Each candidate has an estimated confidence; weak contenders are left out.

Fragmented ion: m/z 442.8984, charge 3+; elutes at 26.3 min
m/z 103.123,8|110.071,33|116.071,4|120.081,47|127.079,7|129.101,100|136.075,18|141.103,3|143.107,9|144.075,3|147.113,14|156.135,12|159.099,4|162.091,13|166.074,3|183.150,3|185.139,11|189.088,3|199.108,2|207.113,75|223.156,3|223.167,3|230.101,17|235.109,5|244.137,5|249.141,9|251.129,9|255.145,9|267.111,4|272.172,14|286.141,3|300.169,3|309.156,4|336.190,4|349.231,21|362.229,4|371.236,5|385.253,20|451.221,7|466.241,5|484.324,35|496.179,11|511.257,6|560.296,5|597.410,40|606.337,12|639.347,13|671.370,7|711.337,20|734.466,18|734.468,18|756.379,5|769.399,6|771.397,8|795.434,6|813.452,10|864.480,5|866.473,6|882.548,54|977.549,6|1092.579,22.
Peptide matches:
1. SFDNEHLVLPR (confidence 0.99)
Precursor mass error: +0.4 ppm
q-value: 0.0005
Observed mass: 1325.673 Da
Peptide ends: one end was not made by the enzyme
Order not shown by the fragments: S1-F2, N4-E5, P10-R11
Peak annotations:
m/z 103.123,8 [?]|110.071,33 [imm. H]|116.071,4 [?]|120.081,47 [imm. F]|127.079,7 [?]|129.101,100 [?]|136.075,18 [?]|141.103,3 [?]|143.107,9 [?]|144.075,3 [?]|147.113,14 [?]|156.135,12 [?]|159.099,4 [?]|162.091,13 [?]|166.074,3 [?]|183.150,3 [?]|185.139,11 [?]|189.088,3 [?]|199.108,2 [?]|207.113,75 [a2]|223.156,3 [?]|223.167,3 [?]|230.101,17 [?]|235.109,5 [b2]|244.137,5 [?]|249.141,9 [?]|251.129,9 [?]|255.145,9 [y2-NH3]|267.111,4 [?]|272.172,14 [y2]|286.141,3 [?]|300.169,3 [?]|309.156,4 [?]|336.190,4 [?]|349.231,21 [?]|362.229,4 [?]|371.236,5 [?]|385.253,20 [y3]|451.221,7 [?]|466.241,5 [?]|484.324,35 [y4]|496.179,11 [DNEH internal]|511.257,6 [?]|560.296,5 [?]|597.410,40 [y5]|606.337,12 [?]|639.347,13 [?]|671.370,7 [?]|711.337,20 [?]|734.466,18 [?]|734.468,18 [y6]|756.379,5 [?]|769.399,6 [?]|771.397,8 [?]|795.434,6 [?]|813.452,10 [?]|864.480,5 [?]|866.473,6 [?]|882.548,54 [?]|977.549,6 [y8]|1092.579,22 [y9].

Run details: Digestion enzyme: trypsin.